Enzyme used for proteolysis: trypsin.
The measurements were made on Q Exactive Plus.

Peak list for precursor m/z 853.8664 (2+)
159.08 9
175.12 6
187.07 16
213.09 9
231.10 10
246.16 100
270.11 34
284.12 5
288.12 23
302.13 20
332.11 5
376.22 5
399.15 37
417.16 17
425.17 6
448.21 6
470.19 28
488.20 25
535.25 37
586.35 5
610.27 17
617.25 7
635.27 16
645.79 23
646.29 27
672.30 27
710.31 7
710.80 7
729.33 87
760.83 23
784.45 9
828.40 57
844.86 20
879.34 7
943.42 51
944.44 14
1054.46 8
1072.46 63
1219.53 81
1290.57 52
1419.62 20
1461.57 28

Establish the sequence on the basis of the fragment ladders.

A precursor at m/z 853.8664 with charge 2+ means a neutral mass of 1705.718 Da.

The y series goes from the C-terminus, and its starting value is water plus a proton (19.018):
y1 175.12: +156.10 = R
y2 246.16: +71.04 = A
y? 535.25: +289.09 = possibly C(+57.02) + E
y? 672.30: +137.05 = H
y? 729.33: +57.03 = G
y? 828.40: +99.07 = V
y? 943.42: +115.02 = D
y? 1072.46: +129.04 = E
y? 1219.53: +147.07 = F
y? 1290.57: +71.04 = A
y? 1419.62: +129.05 = E
Spacing between the final y ion and MH+: 287.11 = residues left unassigned

b series (read from the N-terminus; start 1.007, a proton):
b? 187.07: +186.06 = possibly W, or A + D, or E + G
b? 288.12: +101.05 = T
b? 417.16: +129.04 = E
b? 488.20: +71.04 = A
b? 635.27: +147.07 = F
b? 879.34: +244.07 = possibly D + E, or M(+15.99) + P
b? 1461.57: +582.23 = residues left unassigned
Taking water and the last b ion from MH+ leaves 227.14 = possibly A + R, or K + V, or L/I + N, or Q + V

Result: (186.06 Da)TEAFEDVGH(289.09 Da)AR, incomplete where a mass is shown.

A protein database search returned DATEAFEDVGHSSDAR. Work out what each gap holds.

186.06 = DA (calculated 186.064)
289.09 = SSD (calculated 289.091)
The peptide's calculated mass is 1705.718 Da.

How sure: 99%
Ions assigned: 246.16 [y2] | 729.33 [y7] | 1219.53 [y11] | 1072.46 [y10] | 828.40 [y8] | 1290.57 [y12] | 943.42 [y9] | 399.15 [b4-H2O] | 535.25 [y5] | 270.11 [b3-H2O] | 470.19 [b5-H2O] | 1461.57 [b14] | 672.30 [y6] | 646.29 [y12 2+ isotope] | 488.20 [b5] | 288.12 [b3] | 760.83 [y14 2+] | 645.79 [y12 2+] | 844.86 [p-H2O 2+] | 1419.62 [y13] | 302.13 [internal ATE] | 610.27 [y11 2+] | 417.16 [b4] | 187.07 [b2] | 635.27 [b6] | 231.10 [internal TE] | 213.09 [internal TE-H2O] | 159.08 [a2] | 1054.46 [y10-H2O] | 617.25 [b6-H2O] | 879.34 [b8] | 710.31 [y13 2+] | 175.12 [y1] | 284.12 [internal ATE-H2O]